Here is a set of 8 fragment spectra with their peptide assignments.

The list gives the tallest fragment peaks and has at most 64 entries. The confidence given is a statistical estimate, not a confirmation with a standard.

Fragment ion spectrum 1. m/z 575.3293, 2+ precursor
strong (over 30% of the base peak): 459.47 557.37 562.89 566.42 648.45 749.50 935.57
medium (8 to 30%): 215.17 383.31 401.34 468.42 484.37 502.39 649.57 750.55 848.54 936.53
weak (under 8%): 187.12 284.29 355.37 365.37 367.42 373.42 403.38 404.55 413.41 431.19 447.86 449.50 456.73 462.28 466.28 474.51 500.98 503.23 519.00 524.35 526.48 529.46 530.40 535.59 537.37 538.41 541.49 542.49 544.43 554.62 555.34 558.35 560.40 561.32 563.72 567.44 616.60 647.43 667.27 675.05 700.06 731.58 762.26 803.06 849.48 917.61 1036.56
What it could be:
1) LTSVTAPLGYK - 99%
Monoisotopic mass: 1148.6441 Da
What each peak is: a2 (187.12) | b2 (215.17) | b3-H2O (284.29) | b4-H2O (383.31) | b4 (401.34) | y9-H2O 2+ (459.47) | y9 2+ (468.42) | b5-H2O (484.37) | b5 (502.39) | b5 13C (503.23) | b6-H2O (555.34) | y5-NH3 (560.40) | precursor-H2O 2+ (566.42) | y6 (648.45) | y6 13C (649.57) | y7 (749.50) | y7 13C (750.55) | y8 (848.54) | y8 13C (849.48) | y9-H2O (917.61) | y9 (935.57) | y9 13C (936.53) | y10 (1036.56)

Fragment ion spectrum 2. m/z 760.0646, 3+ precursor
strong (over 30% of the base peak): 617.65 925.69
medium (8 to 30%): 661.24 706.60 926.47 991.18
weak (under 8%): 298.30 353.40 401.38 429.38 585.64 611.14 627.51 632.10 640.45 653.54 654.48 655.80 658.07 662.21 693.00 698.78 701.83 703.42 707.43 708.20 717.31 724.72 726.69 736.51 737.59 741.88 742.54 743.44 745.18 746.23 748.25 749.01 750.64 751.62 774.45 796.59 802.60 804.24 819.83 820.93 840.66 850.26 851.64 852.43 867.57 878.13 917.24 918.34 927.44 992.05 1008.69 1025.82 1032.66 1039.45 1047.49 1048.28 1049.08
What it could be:
1) AIIMPNLNPPVSNATQAHAYR - 90%
Monoisotopic mass: 2277.1688 Da
What each peak is: b3 (298.30) | y17 3+ or y5 (617.65) | y12 2+ (658.07) | y18 3+ (661.24) | y13 2+ (706.60) | b8 (867.57) | y17 2+ (925.69) | y18 2+ (991.18) | y19 2+ (1047.49)

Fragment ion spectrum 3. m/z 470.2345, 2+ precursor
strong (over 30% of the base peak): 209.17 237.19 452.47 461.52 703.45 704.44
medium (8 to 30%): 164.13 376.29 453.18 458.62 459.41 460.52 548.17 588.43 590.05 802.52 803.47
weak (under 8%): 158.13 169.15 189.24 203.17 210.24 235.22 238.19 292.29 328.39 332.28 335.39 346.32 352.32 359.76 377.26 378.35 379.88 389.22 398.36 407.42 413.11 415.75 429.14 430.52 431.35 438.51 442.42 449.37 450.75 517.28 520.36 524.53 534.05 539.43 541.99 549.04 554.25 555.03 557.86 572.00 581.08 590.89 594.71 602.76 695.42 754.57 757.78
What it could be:
1) HVDELNGR - 95%
Monoisotopic mass: 938.4570 Da
What each peak is: a2 (209.17) | b2 (237.19) | y3 (346.32) | precursor-H2O 2+ (461.52) | y5 (588.43) | y6 (703.45) | y6 13C (704.44) | y7 (802.52)

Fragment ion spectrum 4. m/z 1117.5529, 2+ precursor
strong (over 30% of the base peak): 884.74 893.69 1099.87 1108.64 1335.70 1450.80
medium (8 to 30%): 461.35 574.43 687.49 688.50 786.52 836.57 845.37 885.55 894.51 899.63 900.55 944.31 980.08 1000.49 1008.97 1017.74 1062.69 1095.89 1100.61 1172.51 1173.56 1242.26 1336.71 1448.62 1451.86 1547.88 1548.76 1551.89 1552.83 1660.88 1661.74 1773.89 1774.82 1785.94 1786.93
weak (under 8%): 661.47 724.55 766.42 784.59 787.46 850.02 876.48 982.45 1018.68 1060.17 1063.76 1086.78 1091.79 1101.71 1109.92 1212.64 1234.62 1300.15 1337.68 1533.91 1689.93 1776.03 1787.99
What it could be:
1) AEFTPHTDTGDYIVIINAEK - 99%
Monoisotopic mass: 2233.0903 Da
What each peak is: y4 (461.35) | y5 (574.43) | y6 (687.49) | y6 13C (688.50) | b7-H2O (766.42) | b7 (784.59) | y7 (786.52) | y7 13C (787.46) | y16-H2O 2+ (884.74) | y16 2+ (893.69) | y8 (899.63) | y8 13C (900.55) | y17 2+ (944.31) | b18 2+ (980.08) | b9-H2O (982.45) | b9 (1000.49) | y18 2+ (1017.74) | y9 (1062.69) | y9 13C (1063.76) | precursor-H2O 2+ (1108.64) | b11 (1172.51) | b11 13C (1173.56) | y11 (1234.62) | y12 (1335.70) | y12 13C (1336.71) | b13 (1448.62) | y13 (1450.80) | y13 13C (1451.86) | y14-H2O (1533.91) | b14 (1547.88) | b14 13C (1548.76) | y14 (1551.89) | y14 13C (1552.83) | b15 (1660.88) | b15 13C (1661.74) | b16 (1773.89) | b16 13C (1774.82) | y16 (1785.94) | y16 13C (1786.93)

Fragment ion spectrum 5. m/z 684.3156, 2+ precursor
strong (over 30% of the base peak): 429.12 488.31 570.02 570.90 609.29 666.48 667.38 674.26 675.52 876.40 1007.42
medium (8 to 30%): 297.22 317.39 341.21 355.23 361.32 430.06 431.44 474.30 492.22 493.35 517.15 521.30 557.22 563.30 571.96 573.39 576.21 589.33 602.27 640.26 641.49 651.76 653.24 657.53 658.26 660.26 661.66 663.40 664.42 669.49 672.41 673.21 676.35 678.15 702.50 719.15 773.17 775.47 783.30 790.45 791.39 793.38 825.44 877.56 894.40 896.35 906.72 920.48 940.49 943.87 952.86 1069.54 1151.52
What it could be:
1) TDGSMTTWGNLGK - 99%
Monoisotopic mass: 1366.6187 Da
What each peak is: y5 (488.31) | b5 (492.22) | y11 2+ (576.21) | y6 (674.26) | precursor-H2O 2+ (675.52) | y7 (775.47) | y8 (876.40) | y8 13C (877.56) | y9 (1007.42) | y11 (1151.52)

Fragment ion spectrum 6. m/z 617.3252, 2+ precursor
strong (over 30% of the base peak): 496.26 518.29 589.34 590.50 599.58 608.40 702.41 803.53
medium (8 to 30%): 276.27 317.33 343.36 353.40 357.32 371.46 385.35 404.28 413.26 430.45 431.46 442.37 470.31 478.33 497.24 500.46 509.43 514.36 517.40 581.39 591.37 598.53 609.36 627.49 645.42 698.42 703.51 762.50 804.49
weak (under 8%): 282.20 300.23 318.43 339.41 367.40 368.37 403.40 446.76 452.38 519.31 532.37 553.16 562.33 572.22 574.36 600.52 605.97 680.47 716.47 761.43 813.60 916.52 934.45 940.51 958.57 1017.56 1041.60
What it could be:
1) ESTITIANQTR - 99%
Monoisotopic mass: 1232.6361 Da
What each peak is: y2 (276.27) | b3-H2O (300.23) | a4 (403.40) | y3 (404.28) | b4-H2O (413.26) | y9 2+ (509.43) | b5-H2O (514.36) | y4 (518.29) | y4 13C (519.31) | b5 (532.37) | y5 (589.34) | y5 13C (590.50) | precursor-H2O 2+ (608.40) | b6 (645.42) | b7-H2O (698.42) | y6 (702.41) | y6 13C (703.51) | b7 (716.47) | y7 (803.53) | y7 13C (804.49) | y8 (916.52) | b9-H2O (940.51) | b9 (958.57) | y9 (1017.56) | b10-H2O (1041.60)

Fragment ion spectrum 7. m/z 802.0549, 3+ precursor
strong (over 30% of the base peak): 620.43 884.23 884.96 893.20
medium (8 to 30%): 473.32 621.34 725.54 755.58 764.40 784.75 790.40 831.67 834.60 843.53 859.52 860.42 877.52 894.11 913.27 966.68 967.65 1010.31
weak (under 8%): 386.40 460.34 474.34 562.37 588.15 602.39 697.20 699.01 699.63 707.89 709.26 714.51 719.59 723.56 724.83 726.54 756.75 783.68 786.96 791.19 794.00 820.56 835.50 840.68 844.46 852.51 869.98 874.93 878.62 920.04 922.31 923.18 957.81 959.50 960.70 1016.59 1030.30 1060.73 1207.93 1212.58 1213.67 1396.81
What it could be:
1) IGDYLYSM[Oxidation]GPVDSLGTVFSPNR - 99%
Monoisotopic mass: 2403.1417 Da
What each peak is: y3 (386.40) | y4 (473.32) | y4 13C (474.34) | b5 (562.37) | y5-H2O (602.39) | y5 (620.43) | y5 13C (621.34) | b13 2+ (707.89) | y6 (719.59) | y14 2+ (723.56) | b6 (725.54) | b6 13C (726.54) | b14-H2O 2+ (755.58) | b14 2+ (764.40) | y7 (820.56) | y16-H2O 2+ (831.67) | b16-H2O 2+ (834.60) | y16 2+ (840.68) | b16 2+ (843.53) | y8-H2O (859.52) | y8 (877.52) | y8 13C (878.62) | b17-H2O 2+ (884.23) | b17 2+ (893.20) | b8 (959.50) | b18 2+ (966.68) | b19 2+ (1010.31) | b9 (1016.59) | b11 (1212.58) | b11 13C (1213.67)

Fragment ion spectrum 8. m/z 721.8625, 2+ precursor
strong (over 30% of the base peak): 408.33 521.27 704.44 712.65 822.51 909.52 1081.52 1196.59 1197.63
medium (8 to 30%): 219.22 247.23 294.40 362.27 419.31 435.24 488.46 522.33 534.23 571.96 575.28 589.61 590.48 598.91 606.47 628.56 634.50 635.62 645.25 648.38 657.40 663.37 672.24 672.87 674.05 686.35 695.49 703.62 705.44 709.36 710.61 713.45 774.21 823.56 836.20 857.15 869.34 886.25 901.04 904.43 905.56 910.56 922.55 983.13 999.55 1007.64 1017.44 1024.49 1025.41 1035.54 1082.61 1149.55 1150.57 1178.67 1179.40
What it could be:
1) VFDGDSTSLLNFK - 99%
Monoisotopic mass: 1441.7089 Da
What each peak is: a2 (219.22) | b2 (247.23) | b3 (362.27) | y3 (408.33) | b4 (419.31) | y4 (521.27) | y4 13C (522.33) | b5 (534.23) | y11 2+ (598.91) | y5 (634.50) | y5 13C (635.62) | y6-NH3 or b7-H2O (704.44) | precursor-H2O 2+ (712.65) | y7 (822.51) | y7 13C (823.56) | b9-H2O (904.43) | y8 (909.52) | y8 13C (910.56) | b9 (922.55) | b10-H2O (1017.44) | y9 (1024.49) | y9 13C (1025.41) | b10 (1035.54) | y10 (1081.52) | y10 13C (1082.61) | b11 (1149.55) | b11 13C (1150.57) | y11 (1196.59) | y11 13C (1197.63)

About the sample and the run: Organisms in this study: Bathymodiolus thermophilus and Bathymodiolus azoricus. Recorded for this sample: material: gill tissue. Cleaved with trypsin. Fragment m/z values are accurate only to about 0.5.